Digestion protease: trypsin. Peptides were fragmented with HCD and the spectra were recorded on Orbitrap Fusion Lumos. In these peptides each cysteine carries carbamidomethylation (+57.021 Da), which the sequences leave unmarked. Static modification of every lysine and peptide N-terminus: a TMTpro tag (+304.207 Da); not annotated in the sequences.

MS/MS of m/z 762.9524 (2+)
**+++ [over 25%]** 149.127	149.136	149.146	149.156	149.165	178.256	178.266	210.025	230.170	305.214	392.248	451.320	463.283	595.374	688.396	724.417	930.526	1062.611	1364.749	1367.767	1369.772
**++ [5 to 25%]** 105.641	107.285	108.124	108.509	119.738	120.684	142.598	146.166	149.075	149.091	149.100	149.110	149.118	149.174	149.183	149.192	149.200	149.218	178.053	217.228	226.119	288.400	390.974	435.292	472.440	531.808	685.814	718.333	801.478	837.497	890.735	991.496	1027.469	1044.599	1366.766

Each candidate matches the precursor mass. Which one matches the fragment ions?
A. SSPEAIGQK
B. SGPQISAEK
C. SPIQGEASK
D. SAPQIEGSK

Select D (SAPQIEGSK). Matching b and y ions: 2 for A, 2 for B, 2 for C and 11 for D.

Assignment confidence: 99%
Ion assignments:
ion	m/z
y1	451.320
y3	595.374
y4	724.417
y5	837.497
y7	1062.611
y7++	531.808
b1	392.248
b2	463.283
b4	688.396
b5	801.478
b6	930.526
y7-H2O	1044.599
a2	435.292
intact tag	305.214